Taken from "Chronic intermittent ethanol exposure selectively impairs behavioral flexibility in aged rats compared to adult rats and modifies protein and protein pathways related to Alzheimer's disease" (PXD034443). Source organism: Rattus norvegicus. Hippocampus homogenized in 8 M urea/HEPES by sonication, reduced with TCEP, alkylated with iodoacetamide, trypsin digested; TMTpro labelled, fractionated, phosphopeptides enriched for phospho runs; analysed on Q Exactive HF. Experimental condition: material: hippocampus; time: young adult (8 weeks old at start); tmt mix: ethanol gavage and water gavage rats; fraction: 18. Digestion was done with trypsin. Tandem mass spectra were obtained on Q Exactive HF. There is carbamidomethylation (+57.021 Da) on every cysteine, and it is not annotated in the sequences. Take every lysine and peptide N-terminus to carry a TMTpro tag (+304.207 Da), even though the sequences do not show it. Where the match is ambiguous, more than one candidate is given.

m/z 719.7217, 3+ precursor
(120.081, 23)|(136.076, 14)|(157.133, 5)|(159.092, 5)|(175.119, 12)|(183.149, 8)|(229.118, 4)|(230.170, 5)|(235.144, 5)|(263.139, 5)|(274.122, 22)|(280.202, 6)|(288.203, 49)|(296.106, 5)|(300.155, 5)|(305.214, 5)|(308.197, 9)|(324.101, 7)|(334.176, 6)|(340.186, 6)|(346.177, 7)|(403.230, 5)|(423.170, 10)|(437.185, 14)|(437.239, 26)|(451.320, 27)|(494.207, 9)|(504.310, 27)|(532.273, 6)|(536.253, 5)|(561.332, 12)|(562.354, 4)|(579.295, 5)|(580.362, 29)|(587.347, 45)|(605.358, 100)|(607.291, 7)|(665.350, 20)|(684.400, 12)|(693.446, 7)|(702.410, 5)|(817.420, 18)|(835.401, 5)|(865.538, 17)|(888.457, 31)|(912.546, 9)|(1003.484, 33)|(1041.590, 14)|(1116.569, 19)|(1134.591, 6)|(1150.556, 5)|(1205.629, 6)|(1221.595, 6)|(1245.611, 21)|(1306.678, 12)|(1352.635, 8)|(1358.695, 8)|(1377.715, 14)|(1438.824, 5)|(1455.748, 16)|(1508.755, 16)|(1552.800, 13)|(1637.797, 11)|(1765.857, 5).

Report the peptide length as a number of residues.
It contains 16 residues.

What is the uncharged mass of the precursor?
Multiplying (m/z − 1.00728) by 3 gives a neutral mass of 2156.143 Da.

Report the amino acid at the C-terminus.
It is arginine (R).

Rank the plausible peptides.
* QATPPIELDAVWEDIR (confidence 0.99)

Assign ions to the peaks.
immonium W 159.092; y1 175.119; int. LD 229.118; y2 288.203; int. LDA 300.155; cleaved tag 305.214; int. PPI 308.197; int. PIE 340.186; y3 403.230; int. PPIE 437.239; b2 504.310; y4 532.273; b3-H2O 587.347; b3 605.358; int. PPIELD 665.350; b4-H2O 684.400; b4 702.410; y6 817.420; y7 888.457; b6 912.546; y8 1003.484; b7 1041.590; y9 1116.569; y10 1245.611; y11 1358.695; y12 1455.748; y13 1552.800

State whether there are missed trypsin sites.
No missed cleavages.